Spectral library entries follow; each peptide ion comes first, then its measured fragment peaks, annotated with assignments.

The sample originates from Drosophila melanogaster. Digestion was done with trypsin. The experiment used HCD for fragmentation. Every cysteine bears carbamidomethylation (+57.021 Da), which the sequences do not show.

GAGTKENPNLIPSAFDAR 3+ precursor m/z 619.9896
101.0717 5 a2
120.0814 3 imm. F
129.0664 6 b2
129.1028 4
157.0977 2 internal PS-28
167.0819 2 internal PS-18
175.1196 4 y1
185.0929 3 internal PS
212.1037 7 internal NP
229.1555 2
244.0939 2 internal EN
246.1570 27 y2
287.1358 2 b4
303.4073 3
325.1878 3 internal PNL
382.1910 7 y7^2+
412.6994 3
421.2134 2
426.2057 2 b9-18^2+
426.6977 3 b9-17^2+
435.2108 7 b9^2+
491.7534 5 b10^2+
508.2541 2 y4
518.2274 4 internal PSAFD
579.2870 4 y5
658.3179 14 b7
666.3229 12 y6
741.3557 5
745.3622 3 y7-18
746.3526 3 y7-17
763.3761 100 y7
816.5015 1
852.3888 2 b9-17
869.4139 18 b9
876.4584 5 y8
964.4905 2 b10-18
965.4776 3 b10-17
982.4998 19 b10
989.5460 2 y9
1095.5862 4 b11
Estimated confidence: 99%